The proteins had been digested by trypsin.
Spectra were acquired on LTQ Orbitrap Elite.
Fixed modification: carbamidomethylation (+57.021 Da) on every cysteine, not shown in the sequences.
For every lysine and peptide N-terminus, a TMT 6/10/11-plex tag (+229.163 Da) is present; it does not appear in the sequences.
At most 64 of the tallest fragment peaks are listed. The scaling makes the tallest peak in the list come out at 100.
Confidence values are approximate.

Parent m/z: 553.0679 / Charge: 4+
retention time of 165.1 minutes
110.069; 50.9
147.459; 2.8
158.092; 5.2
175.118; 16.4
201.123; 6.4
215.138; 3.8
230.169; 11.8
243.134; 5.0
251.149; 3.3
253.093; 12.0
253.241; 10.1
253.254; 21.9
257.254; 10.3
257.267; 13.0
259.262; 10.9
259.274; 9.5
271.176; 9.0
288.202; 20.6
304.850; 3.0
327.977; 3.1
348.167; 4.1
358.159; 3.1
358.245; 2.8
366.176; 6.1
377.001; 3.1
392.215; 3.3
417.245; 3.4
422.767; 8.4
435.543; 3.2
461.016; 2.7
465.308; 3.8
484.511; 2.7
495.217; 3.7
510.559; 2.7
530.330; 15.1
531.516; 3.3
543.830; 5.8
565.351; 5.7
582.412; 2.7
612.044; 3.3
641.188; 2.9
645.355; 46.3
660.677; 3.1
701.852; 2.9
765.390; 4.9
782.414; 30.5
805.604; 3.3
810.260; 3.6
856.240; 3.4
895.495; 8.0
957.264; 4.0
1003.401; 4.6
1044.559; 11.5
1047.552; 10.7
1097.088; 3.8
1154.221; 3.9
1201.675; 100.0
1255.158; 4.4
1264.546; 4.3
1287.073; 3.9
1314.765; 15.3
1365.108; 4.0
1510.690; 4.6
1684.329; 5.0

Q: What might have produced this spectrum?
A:
1. KQELEDILHDLELR (99%)

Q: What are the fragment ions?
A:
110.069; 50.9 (imm. H)
147.459; 2.8 (n/a)
158.092; 5.2 (y1-NH3+)
175.118; 16.4 (y1+)
201.123; 6.4 (n/a)
215.138; 3.8 (internal-EL-CO)
230.169; 11.8 (intact tag)
243.134; 5.0 (internal-EL)
251.149; 3.3 (internal-LH)
253.093; 12.0 (internal-HD)
253.241; 10.1 (n/a)
253.254; 21.9 (n/a)
257.254; 10.3 (n/a)
257.267; 13.0 (n/a)
259.262; 10.9 (n/a)
259.274; 9.5 (n/a)
271.176; 9.0 (y2-NH3+)
288.202; 20.6 (y2+)
304.850; 3.0 (n/a)
327.977; 3.1 (n/a)
348.167; 4.1 (n/a)
358.159; 3.1 (internal-LED)
358.245; 2.8 (b2++)
366.176; 6.1 (internal-LHD)
377.001; 3.1 (n/a)
392.215; 3.3 (n/a)
417.245; 3.4 (y3+)
422.767; 8.4 (b3++)
435.543; 3.2 (n/a)
461.016; 2.7 (n/a)
465.308; 3.8 (n/a)
484.511; 2.7 (n/a)
495.217; 3.7 (internal-HDLE)
510.559; 2.7 (n/a)
530.330; 15.1 (y4+)
531.516; 3.3 (n/a)
543.830; 5.8 (b5++)
565.351; 5.7 (n/a)
582.412; 2.7 (n/a)
612.044; 3.3 (n/a)
641.188; 2.9 (n/a)
645.355; 46.3 (y5+)
660.677; 3.1 (n/a)
701.852; 2.9 (n/a)
765.390; 4.9 (y6-NH3+)
782.414; 30.5 (y6+)
805.604; 3.3 (n/a)
810.260; 3.6 (n/a)
856.240; 3.4 (n/a)
895.495; 8.0 (y7+)
957.264; 4.0 (n/a)
1003.401; 4.6 (n/a)
1044.559; 11.5 (n/a)
1047.552; 10.7 (n/a)
1097.088; 3.8 (n/a)
1154.221; 3.9 (n/a)
1201.675; 100.0 (b6+)
1255.158; 4.4 (n/a)
1264.546; 4.3 (n/a)
1287.073; 3.9 (n/a)
1314.765; 15.3 (b7+)
1365.108; 4.0 (n/a)
1510.690; 4.6 (n/a)
1684.329; 5.0 (n/a)